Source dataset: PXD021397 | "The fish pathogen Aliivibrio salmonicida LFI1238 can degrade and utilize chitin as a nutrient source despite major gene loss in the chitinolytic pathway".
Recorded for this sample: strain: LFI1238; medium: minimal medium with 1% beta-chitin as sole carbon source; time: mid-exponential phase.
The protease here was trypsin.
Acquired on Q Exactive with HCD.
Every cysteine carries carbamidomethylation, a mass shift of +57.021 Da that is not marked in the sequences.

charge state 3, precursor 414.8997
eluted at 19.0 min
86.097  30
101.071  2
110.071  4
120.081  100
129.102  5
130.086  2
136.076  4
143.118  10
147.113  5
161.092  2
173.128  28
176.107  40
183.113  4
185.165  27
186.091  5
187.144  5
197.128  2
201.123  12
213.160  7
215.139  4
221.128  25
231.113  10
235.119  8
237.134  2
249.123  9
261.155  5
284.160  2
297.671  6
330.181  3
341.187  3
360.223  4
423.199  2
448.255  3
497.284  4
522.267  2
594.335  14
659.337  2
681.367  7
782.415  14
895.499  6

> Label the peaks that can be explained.
86.097 imm(L/I), 110.071 imm(H), 120.081 imm(F), 129.102 y1-H2O+, 130.086 y1-NH3+, 147.113 y1+, 173.128 internal TV-CO, 183.113 internal TV-H2O, 185.165 internal VL-CO, 187.144 internal LT-CO, 197.128 internal LT-H2O, 201.123 internal TV, 213.160 internal VL, 215.139 internal LT, 221.128 a2+, 231.113 b2-H2O+, 235.119 internal PH, 237.134 internal HV, 249.123 b2+, 261.155 y2+, 297.671 y5++, 330.181 b3-H2O+, 341.187 y6++, 360.223 y3+, 423.199 internal TSPH, 448.255 y8++, 497.284 y4+, 594.335 y5+, 681.367 y6+, 782.415 y7+, 895.499 y8+

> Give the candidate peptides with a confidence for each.
FTVLTSPHVNK (prob. 99%)

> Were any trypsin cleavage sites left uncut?
No, none.

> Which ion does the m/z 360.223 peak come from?
Ion y3+ is the peak at m/z 360.223: the last 3 residues (VNK), charge 1+.

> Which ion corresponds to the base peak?
For m/z 120.081, the assignment is imm(F): the immonium ion of phenylalanine.